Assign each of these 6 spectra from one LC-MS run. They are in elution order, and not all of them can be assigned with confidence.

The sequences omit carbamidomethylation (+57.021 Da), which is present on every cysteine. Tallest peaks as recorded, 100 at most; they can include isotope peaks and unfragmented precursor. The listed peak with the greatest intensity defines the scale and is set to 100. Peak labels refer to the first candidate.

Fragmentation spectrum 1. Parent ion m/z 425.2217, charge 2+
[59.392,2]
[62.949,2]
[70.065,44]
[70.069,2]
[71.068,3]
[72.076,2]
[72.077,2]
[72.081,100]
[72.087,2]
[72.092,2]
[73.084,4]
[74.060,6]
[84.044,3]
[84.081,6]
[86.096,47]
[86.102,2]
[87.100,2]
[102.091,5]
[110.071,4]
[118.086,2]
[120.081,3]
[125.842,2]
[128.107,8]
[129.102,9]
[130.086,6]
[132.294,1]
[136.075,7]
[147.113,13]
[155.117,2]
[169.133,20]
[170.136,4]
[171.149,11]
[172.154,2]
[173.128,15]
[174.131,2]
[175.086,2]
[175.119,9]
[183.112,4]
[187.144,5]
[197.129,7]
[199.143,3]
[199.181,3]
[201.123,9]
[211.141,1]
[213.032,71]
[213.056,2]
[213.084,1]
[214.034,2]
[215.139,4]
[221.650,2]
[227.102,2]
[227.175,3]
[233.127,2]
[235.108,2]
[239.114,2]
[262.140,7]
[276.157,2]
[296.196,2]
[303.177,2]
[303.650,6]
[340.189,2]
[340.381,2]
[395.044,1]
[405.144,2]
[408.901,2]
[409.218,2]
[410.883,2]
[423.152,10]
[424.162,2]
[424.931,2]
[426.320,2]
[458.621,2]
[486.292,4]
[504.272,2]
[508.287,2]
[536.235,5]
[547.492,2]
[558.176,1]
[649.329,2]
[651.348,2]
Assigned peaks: immonium E-H2O 84.044 | immonium K-NH3 84.081 | immonium L/I 86.096 | immonium L/I isotope 87.100 | y1-H2O 129.102 | y1-NH3 130.086 | y1 147.113 | a2 173.128 | a2 isotope 174.131 | b2-H2O 183.112 | b2 201.123 | y2 276.157 | b3-H2O 296.196 | y4 536.235 | y5 649.329
Proposed sequence: SLLEMEK
Confidence: 25%
Also possible: LSMEIEK - 10%; something unlisted - 65%

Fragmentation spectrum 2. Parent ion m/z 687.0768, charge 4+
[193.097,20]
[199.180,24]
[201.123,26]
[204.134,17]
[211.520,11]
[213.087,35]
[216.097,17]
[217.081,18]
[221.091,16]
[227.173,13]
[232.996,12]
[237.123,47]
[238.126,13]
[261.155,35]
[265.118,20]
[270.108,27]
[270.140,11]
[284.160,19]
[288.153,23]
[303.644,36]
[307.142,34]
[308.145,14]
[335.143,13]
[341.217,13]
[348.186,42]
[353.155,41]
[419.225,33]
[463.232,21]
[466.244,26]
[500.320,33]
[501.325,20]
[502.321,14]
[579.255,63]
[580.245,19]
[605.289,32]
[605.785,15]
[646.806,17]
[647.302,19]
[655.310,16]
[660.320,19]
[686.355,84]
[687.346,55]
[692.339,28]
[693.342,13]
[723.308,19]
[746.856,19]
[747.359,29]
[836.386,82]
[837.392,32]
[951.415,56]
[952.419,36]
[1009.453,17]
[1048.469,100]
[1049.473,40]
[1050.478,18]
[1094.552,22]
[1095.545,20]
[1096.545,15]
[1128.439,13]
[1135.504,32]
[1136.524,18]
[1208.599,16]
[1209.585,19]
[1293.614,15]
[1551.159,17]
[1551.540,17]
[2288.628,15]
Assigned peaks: no assignments
Proposed sequence: not identified

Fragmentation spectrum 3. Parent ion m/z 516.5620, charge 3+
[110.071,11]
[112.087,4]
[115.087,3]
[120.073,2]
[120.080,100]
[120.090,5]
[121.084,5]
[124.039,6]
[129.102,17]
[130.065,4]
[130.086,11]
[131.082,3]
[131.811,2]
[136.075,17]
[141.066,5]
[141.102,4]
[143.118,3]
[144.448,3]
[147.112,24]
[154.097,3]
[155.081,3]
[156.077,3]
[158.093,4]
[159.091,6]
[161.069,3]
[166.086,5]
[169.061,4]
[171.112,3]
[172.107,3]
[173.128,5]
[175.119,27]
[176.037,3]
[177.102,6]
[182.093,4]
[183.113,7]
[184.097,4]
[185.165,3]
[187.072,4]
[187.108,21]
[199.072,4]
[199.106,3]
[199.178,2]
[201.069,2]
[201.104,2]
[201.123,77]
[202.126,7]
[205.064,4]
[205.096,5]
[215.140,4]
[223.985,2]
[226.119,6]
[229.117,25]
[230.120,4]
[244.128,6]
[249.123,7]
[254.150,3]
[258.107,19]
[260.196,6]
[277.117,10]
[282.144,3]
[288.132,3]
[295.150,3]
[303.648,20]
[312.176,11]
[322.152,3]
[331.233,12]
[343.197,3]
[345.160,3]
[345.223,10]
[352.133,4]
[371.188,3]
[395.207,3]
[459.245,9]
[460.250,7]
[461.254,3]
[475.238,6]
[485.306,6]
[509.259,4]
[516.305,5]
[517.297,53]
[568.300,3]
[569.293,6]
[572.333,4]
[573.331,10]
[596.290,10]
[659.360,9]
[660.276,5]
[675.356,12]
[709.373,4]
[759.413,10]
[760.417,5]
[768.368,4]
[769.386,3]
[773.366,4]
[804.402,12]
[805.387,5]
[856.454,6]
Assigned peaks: no assignments
Proposed sequence: unassigned

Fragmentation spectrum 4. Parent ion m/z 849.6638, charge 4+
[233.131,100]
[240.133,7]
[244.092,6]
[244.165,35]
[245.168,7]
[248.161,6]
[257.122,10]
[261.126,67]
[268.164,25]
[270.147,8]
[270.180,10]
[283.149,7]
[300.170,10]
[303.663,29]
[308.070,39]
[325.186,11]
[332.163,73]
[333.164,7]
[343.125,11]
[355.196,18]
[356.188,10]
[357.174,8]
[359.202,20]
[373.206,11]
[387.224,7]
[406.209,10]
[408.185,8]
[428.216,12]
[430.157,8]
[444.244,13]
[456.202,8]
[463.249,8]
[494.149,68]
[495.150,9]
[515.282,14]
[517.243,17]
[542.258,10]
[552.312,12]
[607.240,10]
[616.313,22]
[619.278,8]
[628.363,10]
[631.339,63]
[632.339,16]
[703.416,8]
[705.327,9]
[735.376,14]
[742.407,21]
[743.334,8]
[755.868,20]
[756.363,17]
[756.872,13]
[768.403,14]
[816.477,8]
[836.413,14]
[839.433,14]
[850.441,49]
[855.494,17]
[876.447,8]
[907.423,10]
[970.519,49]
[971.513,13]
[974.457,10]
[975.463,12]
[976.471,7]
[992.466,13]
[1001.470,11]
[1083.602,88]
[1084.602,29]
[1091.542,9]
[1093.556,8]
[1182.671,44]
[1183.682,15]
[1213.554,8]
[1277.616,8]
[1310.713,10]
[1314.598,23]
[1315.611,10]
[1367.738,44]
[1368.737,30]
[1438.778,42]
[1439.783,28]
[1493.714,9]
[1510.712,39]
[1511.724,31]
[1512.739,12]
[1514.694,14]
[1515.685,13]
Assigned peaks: no assignments
Proposed sequence: none found
A peptide near this m/z would explain some peaks: M(ox)IAGQVLDINLAAEPK [z=2] - y2 244.165 | b2 261.126 | b3 332.163 | y3 373.206 | y4 444.244 | y5 515.282 | b5 517.243 | b6 616.313 | y6 628.363 | y7 742.407 | y8 855.494 | y9 970.519 | y10 1083.602 | y11 1182.671

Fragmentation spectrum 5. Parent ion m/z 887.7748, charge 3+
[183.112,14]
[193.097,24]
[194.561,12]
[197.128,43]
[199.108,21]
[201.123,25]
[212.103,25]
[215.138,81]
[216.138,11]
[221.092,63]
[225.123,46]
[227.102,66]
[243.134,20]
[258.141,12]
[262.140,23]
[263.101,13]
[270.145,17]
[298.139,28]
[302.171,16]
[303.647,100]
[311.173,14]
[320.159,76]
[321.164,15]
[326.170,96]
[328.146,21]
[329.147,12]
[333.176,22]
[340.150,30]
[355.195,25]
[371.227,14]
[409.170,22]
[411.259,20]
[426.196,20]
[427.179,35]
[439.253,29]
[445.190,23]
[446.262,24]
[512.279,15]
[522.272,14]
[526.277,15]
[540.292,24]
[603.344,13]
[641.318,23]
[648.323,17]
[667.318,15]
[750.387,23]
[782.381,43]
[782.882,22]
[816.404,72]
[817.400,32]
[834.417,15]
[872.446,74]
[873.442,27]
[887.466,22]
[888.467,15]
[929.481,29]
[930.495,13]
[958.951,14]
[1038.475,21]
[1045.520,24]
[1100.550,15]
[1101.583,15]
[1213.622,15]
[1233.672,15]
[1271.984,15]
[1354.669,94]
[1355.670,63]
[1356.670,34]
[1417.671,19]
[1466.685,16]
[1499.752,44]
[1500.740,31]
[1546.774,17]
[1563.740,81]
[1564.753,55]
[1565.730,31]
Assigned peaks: no assignments
Proposed sequence: no reliable match

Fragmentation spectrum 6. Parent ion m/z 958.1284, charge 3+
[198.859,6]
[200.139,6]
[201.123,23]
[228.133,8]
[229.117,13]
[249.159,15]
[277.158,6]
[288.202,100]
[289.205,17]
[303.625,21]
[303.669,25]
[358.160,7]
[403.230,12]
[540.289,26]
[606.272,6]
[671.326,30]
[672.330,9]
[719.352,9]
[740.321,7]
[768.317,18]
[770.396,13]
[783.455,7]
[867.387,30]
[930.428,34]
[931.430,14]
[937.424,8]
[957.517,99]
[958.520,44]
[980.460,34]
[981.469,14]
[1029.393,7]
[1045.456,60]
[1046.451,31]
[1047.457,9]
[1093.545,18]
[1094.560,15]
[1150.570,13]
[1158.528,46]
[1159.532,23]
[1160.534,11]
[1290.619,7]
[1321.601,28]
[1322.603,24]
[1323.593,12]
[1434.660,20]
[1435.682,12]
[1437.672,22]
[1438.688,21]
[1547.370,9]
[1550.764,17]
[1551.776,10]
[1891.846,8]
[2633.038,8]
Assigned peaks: no assignments
Proposed sequence: no reliable match

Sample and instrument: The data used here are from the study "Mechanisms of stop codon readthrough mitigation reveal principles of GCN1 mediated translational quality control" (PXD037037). Species in the dataset: Caenorhabditis elegans and Homo sapiens. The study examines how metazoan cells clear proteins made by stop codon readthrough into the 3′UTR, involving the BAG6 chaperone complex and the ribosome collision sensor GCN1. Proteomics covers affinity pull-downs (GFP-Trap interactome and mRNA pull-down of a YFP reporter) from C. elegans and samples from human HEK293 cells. Protein cleavage by trypsin. Measured on Q Exactive HF (HCD).